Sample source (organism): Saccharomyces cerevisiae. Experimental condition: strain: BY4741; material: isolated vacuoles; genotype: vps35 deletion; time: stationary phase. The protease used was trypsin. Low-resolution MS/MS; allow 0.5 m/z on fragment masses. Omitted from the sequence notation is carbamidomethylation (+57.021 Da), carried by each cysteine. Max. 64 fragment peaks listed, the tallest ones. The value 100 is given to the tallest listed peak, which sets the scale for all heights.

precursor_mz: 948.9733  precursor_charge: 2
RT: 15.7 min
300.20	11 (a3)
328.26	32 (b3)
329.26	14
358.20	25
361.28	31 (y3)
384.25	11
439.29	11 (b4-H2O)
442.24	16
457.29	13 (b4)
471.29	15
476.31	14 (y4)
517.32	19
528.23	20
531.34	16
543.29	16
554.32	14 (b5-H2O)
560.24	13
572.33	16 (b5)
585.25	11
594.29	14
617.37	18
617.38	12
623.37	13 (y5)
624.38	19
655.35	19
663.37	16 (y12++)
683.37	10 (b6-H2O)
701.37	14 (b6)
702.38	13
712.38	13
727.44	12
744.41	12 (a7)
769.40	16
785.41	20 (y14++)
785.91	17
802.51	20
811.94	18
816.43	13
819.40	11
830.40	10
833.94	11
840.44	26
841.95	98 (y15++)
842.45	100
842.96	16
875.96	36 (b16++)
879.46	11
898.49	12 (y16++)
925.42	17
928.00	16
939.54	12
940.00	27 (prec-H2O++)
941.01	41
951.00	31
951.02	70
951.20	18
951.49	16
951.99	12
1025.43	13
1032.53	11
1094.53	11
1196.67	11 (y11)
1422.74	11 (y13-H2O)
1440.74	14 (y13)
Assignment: TLIEDEATGKSEFDLTK - 0.99
Monoisotopic mass: 1895.9364 Da | Precursor mass error: -2.3 ppm | Matched intensity: 34% | Cleavages seen: 10 of 16 | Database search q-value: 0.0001 | From protein: Vacuolar transporter chaperone complex subunit 2 (VTC2, P43585) | Location: 324-340 | Organism: Saccharomyces cerevisiae | Order not shown by the fragments: A7-E12, L15-T16